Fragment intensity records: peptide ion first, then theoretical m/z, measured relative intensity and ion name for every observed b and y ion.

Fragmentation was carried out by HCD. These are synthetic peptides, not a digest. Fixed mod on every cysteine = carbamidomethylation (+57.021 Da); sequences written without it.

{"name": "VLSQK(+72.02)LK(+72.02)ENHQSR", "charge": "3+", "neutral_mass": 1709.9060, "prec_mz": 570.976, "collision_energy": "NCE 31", "ms2": [[175.1190, 145, "y1"], [213.1598, 456, "b2"], [262.1510, 163, "y2"], [264.1379, 44, "y4 2+"], [300.1918, 48, "b3"], [321.1593, 27, "y5 2+"], [385.6806, 44, "y6 2+"], [390.2096, 188, "y3"], [485.7387, 184, "y7 2+"], [527.2685, 166, "y4"], [542.2807, 254, "y8 2+"], [628.3665, 9, "b5"], [641.3114, 179, "y5"], [642.3387, 558, "y9 2+"], [661.3591, 5, "b10 2+"], [706.3680, 58, "y10 2+"], [725.3884, 1, "b11 2+"], [741.4505, 5, "b6"], [749.8840, 999, "y11 2+"], [770.3540, 270, "y6"], [806.4261, 212, "y12 2+"], [941.5666, 1, "b7"], [970.4701, 313, "y7"], [1070.6093, 1, "b8"], [1083.5542, 239, "y8"], [1283.6703, 103, "y9"], [1411.7288, 2, "y10"]]}

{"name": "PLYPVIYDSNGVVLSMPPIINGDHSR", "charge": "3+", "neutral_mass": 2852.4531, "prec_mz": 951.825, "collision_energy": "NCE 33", "ms2": [[175.1190, 62, "y1"], [211.1441, 266, "b2"], [262.1510, 14, "y2"], [343.1543, 8, "y6 2+"], [374.2074, 125, "b3"], [399.2099, 225, "y3"], [456.2383, 7, "y8 2+"], [471.2602, 28, "b4"], [504.7647, 60, "y9 2+"], [553.2911, 485, "y10 2+"], [570.3286, 72, "b5"], [571.2583, 31, "y5"], [683.4127, 154, "b6"], [685.3012, 74, "y6"], [798.3853, 85, "y7"], [846.4760, 59, "b7"], [911.4694, 51, "y8"], [961.5029, 36, "b8"], [1008.5221, 236, "y9"], [1048.5350, 20, "b9"], [1105.5748, 999, "y10"], [1162.5779, 10, "b10"], [1219.5994, 167, "b11"], [1236.6154, 105, "y11"], [1318.6677, 103, "b12"], [1323.6473, 169, "y12"], [1417.7362, 42, "b13"], [1436.7314, 90, "y13"], [1535.7999, 57, "y14"], [1691.8898, 7, "y16"]]}

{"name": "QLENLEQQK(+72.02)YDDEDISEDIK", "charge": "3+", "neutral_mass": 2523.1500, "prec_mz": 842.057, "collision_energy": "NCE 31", "ms2": [[147.1128, 999, "y1"], [242.1499, 164, "b2"], [260.1969, 342, "y2"], [371.1925, 126, "b3"], [375.2238, 238, "y3"], [474.7296, 40, "y8 2+"], [485.2354, 277, "b4"], [504.2664, 90, "y4"], [591.2985, 572, "y5"], [592.3013, 151, "b9 2+"], [598.3195, 237, "b5"], [704.3825, 116, "y6"], [727.3621, 272, "b6"], [819.4094, 345, "y7"], [853.3812, 30, "b13 2+"], [855.4207, 37, "b7"], [948.4520, 190, "y8"], [967.4367, 146, "b15 2+"], [983.4792, 146, "b8"], [1077.4896, 38, "y17 2+"], [1178.5059, 717, "y10"], [1183.5953, 199, "b9"], [1341.5692, 290, "y11"], [1541.6853, 28, "y12"]]}

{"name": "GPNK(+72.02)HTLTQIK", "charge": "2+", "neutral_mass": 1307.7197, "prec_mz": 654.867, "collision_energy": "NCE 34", "ms2": [[147.1128, 999, "y1"], [155.0815, 272, "b2"], [260.1969, 352, "y2"], [269.1244, 187, "b3"], [354.1772, 80, "b6 2+"], [388.2554, 145, "y3"], [410.7192, 64, "b7 2+"], [461.2431, 68, "b8 2+"], [469.2405, 300, "b4"], [489.3031, 256, "y4"], [520.8086, 153, "y8 2+"], [525.2723, 220, "b9 2+"], [577.8300, 109, "y9 2+"], [602.3872, 180, "y5"], [606.2994, 251, "b5"], [626.3564, 171, "y10 2+"], [703.4349, 376, "y6"], [707.3471, 163, "b6"], [820.4312, 232, "b7"], [840.4938, 704, "y7"], [921.4789, 265, "b8"], [1040.6099, 192, "y8"], [1049.5375, 320, "b9"], [1154.6528, 178, "y9"], [1162.6215, 163, "b10"]]}

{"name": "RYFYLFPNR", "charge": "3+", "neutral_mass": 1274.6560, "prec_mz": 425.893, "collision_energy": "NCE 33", "ms2": [[175.1190, 373, "y1"], [193.6110, 112, "y3 2+"], [289.1619, 72, "y2"], [320.1717, 53, "b2"], [386.2146, 999, "y3"], [467.2401, 302, "b3"], [533.2831, 301, "y4"], [630.3035, 500, "b4"], [646.3671, 66, "y5"], [743.3875, 288, "b5"]]}

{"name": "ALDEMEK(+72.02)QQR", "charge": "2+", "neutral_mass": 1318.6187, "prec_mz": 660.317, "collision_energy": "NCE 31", "ms2": [[175.1190, 999, "y1"], [185.1284, 150, "b2"], [300.1554, 63, "b3"], [303.1775, 114, "y2"], [429.1980, 27, "b4"], [431.2361, 110, "y3"], [446.2213, 14, "y6 2+"], [560.2385, 19, "b5"], [624.7981, 5, "y9 2+"], [631.3522, 86, "y4"], [689.2811, 13, "b6"], [760.3948, 170, "y5"], [891.4353, 123, "y6"], [1020.4778, 59, "y7"], [1135.5048, 190, "y8"]]}

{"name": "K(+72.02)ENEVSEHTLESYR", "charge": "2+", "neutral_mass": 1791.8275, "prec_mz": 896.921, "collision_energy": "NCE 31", "ms2": [[175.1190, 648, "y1"], [330.1660, 640, "b2"], [338.1823, 136, "y2"], [425.2143, 430, "y3"], [444.2089, 334, "b3"], [453.2274, 78, "y7 2+"], [513.2303, 16, "b8 2+"], [554.2569, 339, "y4"], [561.2647, 45, "y9 2+"], [573.2515, 444, "b4"], [610.7990, 55, "y10 2+"], [667.3409, 357, "y5"], [672.3199, 183, "b5"], [732.3417, 299, "y12 2+"], [759.3519, 53, "b6"], [768.3887, 611, "y6"], [796.8630, 83, "y13 2+"], [888.3945, 365, "b7"], [905.4476, 516, "y7"], [1025.4534, 99, "b8"], [1034.4901, 321, "y8"], [1121.5222, 999, "y9"], [1126.5011, 45, "b9"], [1220.5906, 430, "y10"], [1349.6332, 115, "y11"], [1368.6278, 20, "b11"], [1463.6761, 230, "y12"], [1592.7188, 20, "y13"], [1618.7231, 20, "b13"]]}